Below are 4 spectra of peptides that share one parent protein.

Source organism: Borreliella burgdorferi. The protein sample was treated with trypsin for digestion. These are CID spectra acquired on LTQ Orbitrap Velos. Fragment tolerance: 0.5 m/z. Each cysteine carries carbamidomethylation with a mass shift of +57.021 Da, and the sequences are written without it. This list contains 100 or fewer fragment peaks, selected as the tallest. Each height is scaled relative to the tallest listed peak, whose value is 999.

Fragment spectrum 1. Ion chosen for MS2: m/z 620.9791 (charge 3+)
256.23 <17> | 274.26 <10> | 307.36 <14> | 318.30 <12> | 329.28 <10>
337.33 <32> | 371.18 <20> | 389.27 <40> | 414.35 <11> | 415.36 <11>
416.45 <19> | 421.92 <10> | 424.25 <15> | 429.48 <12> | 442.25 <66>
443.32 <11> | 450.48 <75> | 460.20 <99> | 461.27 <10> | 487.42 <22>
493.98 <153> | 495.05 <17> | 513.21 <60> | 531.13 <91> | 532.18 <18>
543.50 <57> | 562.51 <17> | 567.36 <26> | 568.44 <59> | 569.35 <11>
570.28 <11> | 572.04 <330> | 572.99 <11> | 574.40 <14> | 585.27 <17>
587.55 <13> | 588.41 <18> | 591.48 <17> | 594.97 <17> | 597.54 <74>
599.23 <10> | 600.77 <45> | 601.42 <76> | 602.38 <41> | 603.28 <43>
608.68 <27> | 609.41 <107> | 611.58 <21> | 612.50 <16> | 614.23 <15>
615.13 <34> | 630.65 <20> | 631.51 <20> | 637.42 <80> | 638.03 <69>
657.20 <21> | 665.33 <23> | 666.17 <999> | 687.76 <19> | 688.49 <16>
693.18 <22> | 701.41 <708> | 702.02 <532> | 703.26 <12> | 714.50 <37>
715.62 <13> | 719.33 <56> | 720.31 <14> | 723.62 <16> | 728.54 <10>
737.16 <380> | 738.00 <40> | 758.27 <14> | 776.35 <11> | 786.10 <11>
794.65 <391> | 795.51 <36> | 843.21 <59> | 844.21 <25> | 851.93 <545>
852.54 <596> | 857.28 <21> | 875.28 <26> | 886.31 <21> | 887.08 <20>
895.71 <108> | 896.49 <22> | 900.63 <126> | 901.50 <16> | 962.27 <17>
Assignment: ASDDAAGMGVSGKINAQIR
Confidence in the match: 0.99
Fragment assignments:
389.27 b4+
442.25 b5-H2O+
443.32 b5-H2O+ 13C
460.20 b5+
461.27 b5+ 13C
487.42 y4+
493.98 y9++
513.21 b6-H2O+
531.13 b6+
532.18 b6+ 13C
543.50 y10++
572.04 y11++
601.42 y5+
637.42 y12++
666.17 y13++
701.41 y14++
714.50 y6+
715.62 y6+ 13C
719.33 b8+
720.31 b8+ 13C
737.16 y15++
794.65 y16++
851.93 y17++
875.28 b10+
895.71 y18++

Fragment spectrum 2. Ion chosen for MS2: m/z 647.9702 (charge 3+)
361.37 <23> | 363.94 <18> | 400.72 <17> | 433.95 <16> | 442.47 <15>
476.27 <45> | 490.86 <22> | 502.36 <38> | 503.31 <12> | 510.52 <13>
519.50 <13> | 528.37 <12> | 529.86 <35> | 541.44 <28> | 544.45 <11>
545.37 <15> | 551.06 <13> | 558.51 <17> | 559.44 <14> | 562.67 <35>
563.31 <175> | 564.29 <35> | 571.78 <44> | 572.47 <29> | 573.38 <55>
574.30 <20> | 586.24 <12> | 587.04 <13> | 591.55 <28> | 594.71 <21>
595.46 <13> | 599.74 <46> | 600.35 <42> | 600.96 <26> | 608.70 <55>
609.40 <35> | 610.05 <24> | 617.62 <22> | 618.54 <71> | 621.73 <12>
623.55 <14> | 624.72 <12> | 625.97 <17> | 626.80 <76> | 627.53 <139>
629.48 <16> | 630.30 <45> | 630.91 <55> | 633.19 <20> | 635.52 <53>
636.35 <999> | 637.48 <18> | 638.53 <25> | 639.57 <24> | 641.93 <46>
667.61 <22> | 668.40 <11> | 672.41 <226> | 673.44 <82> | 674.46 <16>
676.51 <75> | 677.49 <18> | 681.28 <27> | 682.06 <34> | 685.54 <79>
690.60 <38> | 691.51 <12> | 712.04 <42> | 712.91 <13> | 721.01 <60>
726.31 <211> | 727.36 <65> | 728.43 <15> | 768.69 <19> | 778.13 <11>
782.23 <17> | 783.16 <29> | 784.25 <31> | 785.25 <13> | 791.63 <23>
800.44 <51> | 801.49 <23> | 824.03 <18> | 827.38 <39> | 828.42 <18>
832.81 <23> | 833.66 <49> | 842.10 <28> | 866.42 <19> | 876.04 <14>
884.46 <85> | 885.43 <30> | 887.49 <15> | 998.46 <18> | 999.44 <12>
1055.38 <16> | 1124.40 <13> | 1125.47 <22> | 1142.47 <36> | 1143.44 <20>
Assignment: MKELAVQSGNGTYSDADR
Confidence in the match: 0.99
Fragment assignments:
476.27 y4+
502.36 b4+
503.31 b4+ 13C
529.86 b10++
563.31 y5+
564.29 y5+ 13C
571.78 y11++
573.38 b5+
574.30 b5+ 13C
627.53 y12-NH3++
672.41 b6+
673.44 b6+ 13C
685.54 y13++
721.01 y14++
726.31 y6+
727.36 y6+ 13C
800.44 b7+
801.49 b7+ 13C
827.38 y7+
828.42 y7+ 13C
842.10 y16++
884.46 y8+
885.43 y8+ 13C
1142.47 y11+
1143.44 y11+ 13C

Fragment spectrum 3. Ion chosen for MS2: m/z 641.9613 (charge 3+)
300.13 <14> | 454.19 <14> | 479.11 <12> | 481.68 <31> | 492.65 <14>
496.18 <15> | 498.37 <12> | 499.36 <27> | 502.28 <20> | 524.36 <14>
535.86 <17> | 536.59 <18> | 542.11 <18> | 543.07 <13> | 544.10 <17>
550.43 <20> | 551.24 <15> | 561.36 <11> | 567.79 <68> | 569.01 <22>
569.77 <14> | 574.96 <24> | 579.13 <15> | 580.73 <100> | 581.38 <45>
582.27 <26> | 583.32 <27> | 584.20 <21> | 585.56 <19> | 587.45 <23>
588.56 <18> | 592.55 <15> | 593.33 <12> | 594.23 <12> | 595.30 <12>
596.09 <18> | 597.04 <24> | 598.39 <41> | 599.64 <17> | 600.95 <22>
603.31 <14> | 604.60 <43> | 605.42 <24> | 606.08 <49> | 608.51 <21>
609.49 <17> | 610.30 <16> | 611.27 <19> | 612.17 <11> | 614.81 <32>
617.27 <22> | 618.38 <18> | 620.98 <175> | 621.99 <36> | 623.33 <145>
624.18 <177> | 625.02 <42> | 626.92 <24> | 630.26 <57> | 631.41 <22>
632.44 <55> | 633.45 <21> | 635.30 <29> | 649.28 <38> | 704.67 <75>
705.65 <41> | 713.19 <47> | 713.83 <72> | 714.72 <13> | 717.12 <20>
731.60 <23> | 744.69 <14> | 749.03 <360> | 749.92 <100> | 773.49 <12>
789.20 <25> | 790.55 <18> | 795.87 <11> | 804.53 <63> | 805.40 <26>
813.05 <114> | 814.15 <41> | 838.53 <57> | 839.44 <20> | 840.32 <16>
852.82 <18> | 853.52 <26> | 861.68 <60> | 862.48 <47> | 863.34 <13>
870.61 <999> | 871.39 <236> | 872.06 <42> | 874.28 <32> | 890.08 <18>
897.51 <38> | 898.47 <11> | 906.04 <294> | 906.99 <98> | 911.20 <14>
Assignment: IADQAQYNQM[+15.9949]HM[+15.9949]LSNK
Confidence in the match: 0.95
Fragment assignments:
499.36 b5+
580.73 y14+++
749.03 y12++
813.05 y13++
870.61 y14++
906.04 y15++

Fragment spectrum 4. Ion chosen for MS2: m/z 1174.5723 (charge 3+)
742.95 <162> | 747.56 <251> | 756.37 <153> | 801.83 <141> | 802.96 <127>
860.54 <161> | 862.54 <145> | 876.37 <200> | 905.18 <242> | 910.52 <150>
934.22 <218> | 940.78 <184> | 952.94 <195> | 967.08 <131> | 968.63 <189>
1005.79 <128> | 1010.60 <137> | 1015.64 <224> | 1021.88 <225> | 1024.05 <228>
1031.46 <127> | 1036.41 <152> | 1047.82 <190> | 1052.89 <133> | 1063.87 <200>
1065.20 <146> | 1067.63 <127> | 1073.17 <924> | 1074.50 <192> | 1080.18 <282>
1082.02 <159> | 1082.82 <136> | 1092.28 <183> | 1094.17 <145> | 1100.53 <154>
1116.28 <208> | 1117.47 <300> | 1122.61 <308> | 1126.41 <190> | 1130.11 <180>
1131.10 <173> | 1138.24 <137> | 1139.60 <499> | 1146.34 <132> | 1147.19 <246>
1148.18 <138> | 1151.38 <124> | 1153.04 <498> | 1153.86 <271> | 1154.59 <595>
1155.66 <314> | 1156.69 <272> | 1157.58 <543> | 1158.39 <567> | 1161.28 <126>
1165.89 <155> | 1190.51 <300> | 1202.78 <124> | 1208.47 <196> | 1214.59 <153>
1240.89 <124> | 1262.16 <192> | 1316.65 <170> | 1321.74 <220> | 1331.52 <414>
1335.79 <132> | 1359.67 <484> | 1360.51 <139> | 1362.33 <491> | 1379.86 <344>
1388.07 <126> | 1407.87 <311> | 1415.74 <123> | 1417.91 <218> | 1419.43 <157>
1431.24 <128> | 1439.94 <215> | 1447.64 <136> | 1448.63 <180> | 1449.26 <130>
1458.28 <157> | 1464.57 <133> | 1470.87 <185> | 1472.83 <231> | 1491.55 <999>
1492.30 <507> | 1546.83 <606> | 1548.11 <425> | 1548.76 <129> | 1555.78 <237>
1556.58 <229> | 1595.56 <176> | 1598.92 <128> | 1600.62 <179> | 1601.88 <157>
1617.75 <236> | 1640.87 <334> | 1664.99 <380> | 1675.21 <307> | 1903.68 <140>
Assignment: ELAVQSGNGTYSDADRGSIQIEIEQLTDEINR
Confidence in the match: 0.99
Fragment assignments:
860.54 y7+
905.18 b18++
1065.20 y18++
1073.17 b21-H2O++
1082.02 b21++
1100.53 y19++ or y9-NH3+
1117.47 y9+
1158.39 y20++
1190.51 b12-NH3+
1331.52 b25++
1359.67 y11+
1360.51 y11+ 13C
1362.33 y24++
1388.07 b26++
1419.43 y25++
1447.64 y26++
1472.83 y12+
1491.55 y27++
1600.62 y13+

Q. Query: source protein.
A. Flagellar filament 41 kDa core protein (fla, P11089).

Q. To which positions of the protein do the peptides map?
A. ASDDAAGMGVSGKINAQIR (39-57), MKELAVQSGNGTYSDADR (90-107), ELAVQSGNGTYSDADRGSIQIEIEQLTDEINR (92-123), IADQAQYNQMHMLSNK (124-139).

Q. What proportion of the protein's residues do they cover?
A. 69 of 336 residues, which is 21%.